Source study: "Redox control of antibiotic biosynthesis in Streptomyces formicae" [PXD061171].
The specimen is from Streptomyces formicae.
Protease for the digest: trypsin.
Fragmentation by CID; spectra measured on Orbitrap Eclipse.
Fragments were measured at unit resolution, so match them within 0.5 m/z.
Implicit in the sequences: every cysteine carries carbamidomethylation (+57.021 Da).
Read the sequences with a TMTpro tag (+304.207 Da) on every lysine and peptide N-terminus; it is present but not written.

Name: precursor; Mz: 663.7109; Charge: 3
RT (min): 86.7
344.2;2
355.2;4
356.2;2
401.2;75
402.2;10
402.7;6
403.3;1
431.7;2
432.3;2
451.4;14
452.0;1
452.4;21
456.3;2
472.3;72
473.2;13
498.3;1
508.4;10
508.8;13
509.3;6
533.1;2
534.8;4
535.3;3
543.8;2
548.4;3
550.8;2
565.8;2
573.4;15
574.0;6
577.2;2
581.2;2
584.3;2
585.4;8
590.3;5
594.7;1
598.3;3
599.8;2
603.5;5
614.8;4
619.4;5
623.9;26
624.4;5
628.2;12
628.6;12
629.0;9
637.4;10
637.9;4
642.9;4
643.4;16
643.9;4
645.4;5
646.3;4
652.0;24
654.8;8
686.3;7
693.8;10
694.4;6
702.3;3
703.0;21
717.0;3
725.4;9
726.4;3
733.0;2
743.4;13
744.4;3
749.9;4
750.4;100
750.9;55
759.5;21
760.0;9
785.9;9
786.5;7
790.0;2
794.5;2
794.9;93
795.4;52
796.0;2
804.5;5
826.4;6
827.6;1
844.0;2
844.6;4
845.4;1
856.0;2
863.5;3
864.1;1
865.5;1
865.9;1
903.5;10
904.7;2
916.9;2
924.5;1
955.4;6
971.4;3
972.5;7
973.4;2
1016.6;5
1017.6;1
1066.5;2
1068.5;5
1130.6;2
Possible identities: {"TVGELVLETGTLAPER": "99%"}
Modifications: only the fixed ones; Monoisotopic mass: 1988.1115 Da; Mass error: -0.3 ppm; Intensity explained: 59%; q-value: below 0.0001; Protein's organism: Streptomyces formicae; Precursor neutral mass: 1988.111 Da; Residues the ladder does not order: T1-L5, P14-R16
Assignments: 401.2 [y3], 402.2 [y3 isotope], 452.4 [b6^2], 472.3 [y4], 473.2 [y4 isotope], 508.8 [b7^2], 543.8 [y10^2], 573.4 [b8^2], 585.4 [y5], 623.9 [b9^2], 643.4 [b10-H2O^2], 686.3 [y6], 693.8 [b11-H2O^2], 703.0 [b11^2], 725.4 [y7-H2O], 743.4 [y7], 744.4 [y7 isotope], 750.4 [b12-H2O^2], 759.5 [b12^2], 785.9 [b13-H2O^2], 794.9 [b13^2], 804.5 [b5], 844.6 [y8], 845.4 [y8 isotope], 903.5 [b6], 904.7 [b6 isotope], 1016.6 [b7], 1017.6 [b7 isotope]